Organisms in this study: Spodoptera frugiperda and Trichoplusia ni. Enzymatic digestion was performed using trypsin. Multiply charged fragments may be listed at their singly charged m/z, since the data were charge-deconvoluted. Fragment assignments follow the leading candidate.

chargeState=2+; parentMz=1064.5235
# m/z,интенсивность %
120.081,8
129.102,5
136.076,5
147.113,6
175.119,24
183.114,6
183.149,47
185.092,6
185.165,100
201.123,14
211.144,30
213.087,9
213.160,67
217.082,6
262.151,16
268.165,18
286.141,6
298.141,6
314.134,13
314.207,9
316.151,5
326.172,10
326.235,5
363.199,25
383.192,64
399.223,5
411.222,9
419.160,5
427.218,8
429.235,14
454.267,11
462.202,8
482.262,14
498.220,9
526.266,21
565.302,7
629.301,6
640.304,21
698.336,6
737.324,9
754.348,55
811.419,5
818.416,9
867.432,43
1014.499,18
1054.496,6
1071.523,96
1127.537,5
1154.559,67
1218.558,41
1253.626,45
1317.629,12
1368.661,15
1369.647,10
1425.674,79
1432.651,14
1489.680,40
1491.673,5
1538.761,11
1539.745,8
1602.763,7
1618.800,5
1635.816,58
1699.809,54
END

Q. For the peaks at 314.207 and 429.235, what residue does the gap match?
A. The spacing comes out at 115.028. That corresponds to aspartate (D), residue mass 115.027.

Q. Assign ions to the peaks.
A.
185.17  a(2)
1071.52  y(9)
1425.67  y(13)-64
1154.56  y(10)-64
213.16  b(2)
383.19  internal DPLG
1635.82  y(15)-64
754.35  y(6)
1699.81  y(15)
183.15  internal PL-28
1253.63  y(11)-64
867.43  y(7)
1218.56  y(10)
1489.68  y(13)
211.14  internal PL
363.20  y(3)
175.12  y(1)
640.30  y(5)
526.27  y(4)
1014.50  y(8)
268.17  internal PLG
262.15  y(2)
1368.66  y(12)-64
201.12  internal VT
429.24  b(4)
482.26  internal PLGDV
1432.65  y(12)
314.13  internal TDP
1317.63  y(11)
1538.76  y(14)-64
1369.65  y(12)-64 M+1
326.17  internal DPL
213.09  internal DP
737.32  y(6)-17
411.22  b(4)-18
314.21  b(3)
120.08  immonium F
427.22  internal TDPL
1539.75  y(14)-64 M+1
183.11  internal VT-18
217.08  internal TD
185.09  internal DP-28
298.14  internal VTD-18
1054.50  y(9)-17
629.30  internal PLGDVM[Oxidation]
286.14  internal LGD
136.08  immonium Y
811.42  b(8)
316.15  internal VTD
419.16  internal GDVM[Oxidation]

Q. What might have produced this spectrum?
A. LVTDPLGDVM[Oxidation]GFINNYTSR
Match confidence: high, 99%

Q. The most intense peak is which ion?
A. Ion a(2) is the peak at m/z 185.165: the first 2 residues (LV), charge 1+, minus CO.